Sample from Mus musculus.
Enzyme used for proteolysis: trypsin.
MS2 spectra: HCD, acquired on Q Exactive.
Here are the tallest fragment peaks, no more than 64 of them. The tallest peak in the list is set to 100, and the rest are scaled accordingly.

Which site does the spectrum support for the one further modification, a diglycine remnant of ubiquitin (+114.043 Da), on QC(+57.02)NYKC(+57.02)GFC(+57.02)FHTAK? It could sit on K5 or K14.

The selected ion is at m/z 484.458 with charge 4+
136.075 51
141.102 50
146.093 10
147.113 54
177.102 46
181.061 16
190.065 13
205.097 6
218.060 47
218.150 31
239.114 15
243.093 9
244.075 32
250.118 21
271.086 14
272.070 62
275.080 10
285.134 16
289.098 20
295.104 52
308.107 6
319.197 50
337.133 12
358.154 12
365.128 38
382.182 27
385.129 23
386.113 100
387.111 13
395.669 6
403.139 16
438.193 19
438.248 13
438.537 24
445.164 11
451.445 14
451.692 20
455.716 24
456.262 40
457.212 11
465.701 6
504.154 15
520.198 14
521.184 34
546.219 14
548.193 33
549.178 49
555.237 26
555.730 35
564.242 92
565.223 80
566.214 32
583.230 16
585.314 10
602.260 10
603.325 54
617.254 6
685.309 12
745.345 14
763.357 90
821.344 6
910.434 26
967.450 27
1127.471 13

Ion(s) y_1 at 147.113, y_9++ at 564.242 and y_6 at 763.357: match for K5, no match for K14. The modification is located at K5, i.e. QC(+57.02)NYK(+114.04)C(+57.02)GFC(+57.02)FHTAK.

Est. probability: 99%
Peak assignments: immonium Y 136.08, y_1 147.11, internal GF-CO 177.10, internal C(+57.02)G-CO 190.07, internal GF 205.10, internal C(+57.02)G 218.06, y_2 218.15, internal HT 239.11, b_2-H2O 271.09, b_2-NH3 272.07, internal C(+57.02)N 275.08, internal FH 285.13, b_2 289.10, internal FC(+57.02) 308.11, y_3 319.20, internal C(+57.02)GF 365.13, y_6++ 382.18, b_3-H2O 385.13, b_3-NH3 386.11, b_5-H2O++ 395.67, b_3 403.14, y_4-H2O 438.25, internal C(+57.02)FH 445.16, y_7++ 455.72, y_4 456.26, y_10+++ 457.21, b_4-H2O 548.19, b_4-NH3 549.18, y_9-H2O++ 555.24, y_9-NH3++ 555.73, y_9++ 564.24, b_4 566.21, y_5-H2O 585.31, y_5 603.33, y_10++ 685.31, y_6-H2O 745.35, y_6 763.36, y_7 910.43, y_8 967.45, y_9 1127.47